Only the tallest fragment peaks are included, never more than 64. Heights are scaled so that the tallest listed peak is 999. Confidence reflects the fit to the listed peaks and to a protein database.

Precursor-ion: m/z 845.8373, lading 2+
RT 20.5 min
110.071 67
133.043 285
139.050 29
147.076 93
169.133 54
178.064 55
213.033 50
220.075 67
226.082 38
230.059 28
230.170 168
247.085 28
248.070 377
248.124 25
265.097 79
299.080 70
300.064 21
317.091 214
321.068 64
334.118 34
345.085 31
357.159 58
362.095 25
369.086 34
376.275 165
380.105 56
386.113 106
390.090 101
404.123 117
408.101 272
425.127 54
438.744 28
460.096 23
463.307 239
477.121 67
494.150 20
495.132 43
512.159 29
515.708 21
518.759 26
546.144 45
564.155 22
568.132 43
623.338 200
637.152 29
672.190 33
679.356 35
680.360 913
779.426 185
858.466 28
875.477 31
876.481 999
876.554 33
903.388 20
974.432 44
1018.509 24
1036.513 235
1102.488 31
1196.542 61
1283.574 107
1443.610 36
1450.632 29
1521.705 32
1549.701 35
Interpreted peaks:
- 133.04: imm C(cam)
- 220.08: a(2)
- 230.06: b(2)-H2O
- 230.17: intact tag
- 248.07: b(2)
- 321.07: internal C(+57.02)C(+57.02)
- 357.16: internal C(+57.02)PV
- 376.28: y(1)
- 380.11: a(3)
- 390.09: b(3)-H2O
- 408.10: b(3)
- 438.74: y(6)++
- 463.31: y(2)
- 477.12: b(4)-H2O
- 495.13: b(4)
- 518.76: y(7)++
- 568.13: internal C(+57.02)C(+57.02)SC(+57.02)
- 623.34: y(3)
- 637.15: b(5)-H2O
- 680.36: y(4)
- 779.43: y(5)
- 858.47: y(6)-H2O
- 876.48: y(6)
- 1018.51: y(7)-H2O
- 1036.51: y(7)
- 1196.54: y(8)
- 1283.57: y(9)
- 1443.61: y(10)
Interpretation: SC(+57.02)C(+57.02)SC(+57.02)C(+57.02)PVGC(+57.02)SK(+229.16)
Match probability: 0.99
Competing matches: -
Modifications: carbamidomethylation on C2, carbamidomethylation on C3, carbamidomethylation on C5, carbamidomethylation on C6, carbamidomethylation on C10 and a TMT 6/10/11-plex tag on K12
Formula: C60[13C]4H108N19[15N]O23S5
Theoretical neutral mass: 1689.6604 Da
Explained intensity: 74%
Cleavages seen: 10 of 11
Source protein: Metallothionein-1 (Mt1, P02802)
Protein positions: 32-43
Organism: Mus musculus
Measured neutral mass: 1689.660 Da
Residues whose order the peaks leave open: S1-C2

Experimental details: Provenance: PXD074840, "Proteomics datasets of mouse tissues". In terms of species, the sample is from Mus musculus. Conditions of this sample: strain: C57BL/6N; sex: male and female mixed in TMT set. Cleaved with trypsin. These are HCD spectra acquired on Orbitrap Exploris 240.